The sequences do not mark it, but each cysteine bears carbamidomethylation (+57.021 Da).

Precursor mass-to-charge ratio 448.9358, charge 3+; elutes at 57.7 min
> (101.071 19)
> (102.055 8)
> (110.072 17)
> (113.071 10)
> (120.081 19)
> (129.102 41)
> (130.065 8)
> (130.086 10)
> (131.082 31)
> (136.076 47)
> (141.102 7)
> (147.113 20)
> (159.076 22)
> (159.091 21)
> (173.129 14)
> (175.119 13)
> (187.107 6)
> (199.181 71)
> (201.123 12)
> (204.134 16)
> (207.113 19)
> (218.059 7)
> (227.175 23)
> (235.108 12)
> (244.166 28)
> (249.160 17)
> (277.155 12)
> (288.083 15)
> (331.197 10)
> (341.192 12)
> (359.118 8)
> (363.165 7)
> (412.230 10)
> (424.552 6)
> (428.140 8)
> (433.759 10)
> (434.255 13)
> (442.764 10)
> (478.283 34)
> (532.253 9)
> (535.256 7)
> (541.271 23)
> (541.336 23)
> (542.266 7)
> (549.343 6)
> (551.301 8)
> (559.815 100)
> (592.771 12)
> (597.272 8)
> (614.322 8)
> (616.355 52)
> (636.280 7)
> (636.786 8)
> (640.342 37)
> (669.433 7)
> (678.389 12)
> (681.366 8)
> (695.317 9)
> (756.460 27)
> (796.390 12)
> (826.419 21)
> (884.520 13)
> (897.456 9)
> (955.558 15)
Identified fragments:
y1 147.113
y2 244.166
y3 331.197
y5 541.336
y6 669.433
y7 756.460
y8 884.520
y8^2 442.764
y9 955.558
y9^2 478.283
y10^2 559.815
y11^2 616.355
b2 227.175
y1-H2O 129.102
y1-NH3 130.086
y8-H2O^2 433.759
y8-NH3^2 434.255
y10-NH3^2 551.301
a2 199.181
internal-IS-CO 173.129
internal-IS 201.123
internal-YA-CO 207.113
internal-YA 235.108
internal-LY-CO 249.160
internal-LY 277.155
internal-YAQ 363.165
immonium Q 101.071
immonium Y 136.076
Leading candidate: ILYAQSKPISPK
Probability correct: 99%
PTMs: none
Calculated mass: 1343.7813 Da
Explained intensity: 60%
Cleavages seen: 10 of 11
Protein: Protein FAM83D (FAM83D, Q9H4H8)
Residues: 289-300
Observed mass: 1343.786 Da

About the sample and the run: Sampled organism(s): Homo sapiens. The sample: material: glioblastoma cell line cells. Fragmented by HCD.